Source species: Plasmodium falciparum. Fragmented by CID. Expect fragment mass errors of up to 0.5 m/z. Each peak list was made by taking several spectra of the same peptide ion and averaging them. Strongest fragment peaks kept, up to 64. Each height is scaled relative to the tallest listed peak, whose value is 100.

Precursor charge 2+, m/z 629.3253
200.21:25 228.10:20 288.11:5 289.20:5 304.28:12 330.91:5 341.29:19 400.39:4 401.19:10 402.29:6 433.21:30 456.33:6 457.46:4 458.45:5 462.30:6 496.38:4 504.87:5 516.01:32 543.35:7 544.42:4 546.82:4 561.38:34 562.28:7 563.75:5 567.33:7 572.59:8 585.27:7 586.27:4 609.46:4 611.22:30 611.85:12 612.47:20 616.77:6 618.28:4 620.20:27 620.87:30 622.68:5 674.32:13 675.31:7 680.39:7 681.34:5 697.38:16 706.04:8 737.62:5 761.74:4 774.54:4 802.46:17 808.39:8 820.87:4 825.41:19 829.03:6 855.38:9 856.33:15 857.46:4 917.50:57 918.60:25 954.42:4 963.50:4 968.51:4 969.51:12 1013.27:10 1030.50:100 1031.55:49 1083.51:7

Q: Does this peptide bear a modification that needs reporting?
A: None.

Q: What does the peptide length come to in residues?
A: Length: 10 residues.

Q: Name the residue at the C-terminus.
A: Arginine, i.e. R.

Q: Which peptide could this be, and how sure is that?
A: NILDQIQEER - 0.99

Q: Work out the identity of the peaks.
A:
200.21 a2+
228.10 b2+
304.28 y2+
341.29 b3+
433.21 y3+
456.33 b4+
516.01 y8++
543.35 y4-H2O+
561.38 y4+
562.28 y4+ isotope
567.33 b5-NH3+
620.20 precursor-H2O++
674.32 y5+
675.31 y5+ isotope
680.39 b6-NH3+
697.38 b6+
802.46 y6+
808.39 b7-NH3+
825.41 b7+
917.50 y7+
918.60 y7+ isotope
954.42 b8+
1030.50 y8+
1031.55 y8+ isotope
1083.51 b9+